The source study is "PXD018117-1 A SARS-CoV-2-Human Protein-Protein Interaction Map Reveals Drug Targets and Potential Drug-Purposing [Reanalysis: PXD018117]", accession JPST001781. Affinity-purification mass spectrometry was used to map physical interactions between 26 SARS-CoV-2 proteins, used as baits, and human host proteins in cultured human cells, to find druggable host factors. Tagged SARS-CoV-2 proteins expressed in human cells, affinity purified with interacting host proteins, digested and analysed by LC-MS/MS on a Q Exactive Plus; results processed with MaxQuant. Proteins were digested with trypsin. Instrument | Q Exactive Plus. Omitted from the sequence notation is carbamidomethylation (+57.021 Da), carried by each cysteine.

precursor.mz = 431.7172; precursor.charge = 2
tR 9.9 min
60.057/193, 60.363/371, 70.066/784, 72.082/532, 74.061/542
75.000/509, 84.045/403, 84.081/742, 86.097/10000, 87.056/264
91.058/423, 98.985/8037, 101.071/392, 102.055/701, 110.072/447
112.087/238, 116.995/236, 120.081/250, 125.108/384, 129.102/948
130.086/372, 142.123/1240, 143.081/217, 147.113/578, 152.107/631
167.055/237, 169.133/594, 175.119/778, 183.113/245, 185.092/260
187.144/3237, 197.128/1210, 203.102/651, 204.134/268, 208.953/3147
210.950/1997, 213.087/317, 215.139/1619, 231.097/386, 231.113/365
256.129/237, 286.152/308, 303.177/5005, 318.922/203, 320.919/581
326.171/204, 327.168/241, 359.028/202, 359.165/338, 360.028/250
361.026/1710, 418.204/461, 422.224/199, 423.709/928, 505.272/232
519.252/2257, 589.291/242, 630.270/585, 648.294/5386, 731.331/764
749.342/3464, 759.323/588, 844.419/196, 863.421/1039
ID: LTETDQR (confident, 99%)
Modifications: none
Precursor error: +0.7 ppm
Matched intensity: 54%
Bonds covered: 6 of 6
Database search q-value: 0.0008
Precursor neutral mass: 861.420 Da
What each peak is:
60.057/193 (unknown), 60.363/371 (unknown), 70.066/784 (unknown), 72.082/532 (unknown), 74.061/542 (imm(T))
75.000/509 (unknown), 84.045/403 (imm(E-H2O)), 84.081/742 (unknown), 86.097/10000 (imm(L/I)), 87.056/264 (unknown)
91.058/423 (unknown), 98.985/8037 (unknown), 101.071/392 (imm(Q)), 102.055/701 (imm(E)), 110.072/447 (unknown)
112.087/238 (imm(R-NH3)), 116.995/236 (unknown), 120.081/250 (unknown), 125.108/384 (unknown), 129.102/948 (unknown)
130.086/372 (unknown), 142.123/1240 (unknown), 143.081/217 (unknown), 147.113/578 (unknown), 152.107/631 (unknown)
167.055/237 (unknown), 169.133/594 (unknown), 175.119/778 (y1), 183.113/245 (unknown), 185.092/260 (unknown)
187.144/3237 (a2), 197.128/1210 (b2-H2O), 203.102/651 (TE-CO internal), 204.134/268 (unknown), 208.953/3147 (unknown)
210.950/1997 (unknown), 213.087/317 (TE-H2O internal), 215.139/1619 (b2), 231.097/386 (TE internal), 231.113/365 (unknown)
256.129/237 (unknown), 286.152/308 (y2-NH3), 303.177/5005 (y2), 318.922/203 (unknown), 320.919/581 (unknown)
326.171/204 (b3-H2O), 327.168/241 (unknown), 359.028/202 (unknown), 359.165/338 (unknown), 360.028/250 (unknown)
361.026/1710 (unknown), 418.204/461 (y3), 422.224/199 (unknown), 423.709/928 (unknown), 505.272/232 (unknown)
519.252/2257 (y4), 589.291/242 (unknown), 630.270/585 (unknown), 648.294/5386 (y5), 731.331/764 (y6-H2O)
749.342/3464 (y6), 759.323/588 (unknown), 844.419/196 (unknown), 863.421/1039 (unknown)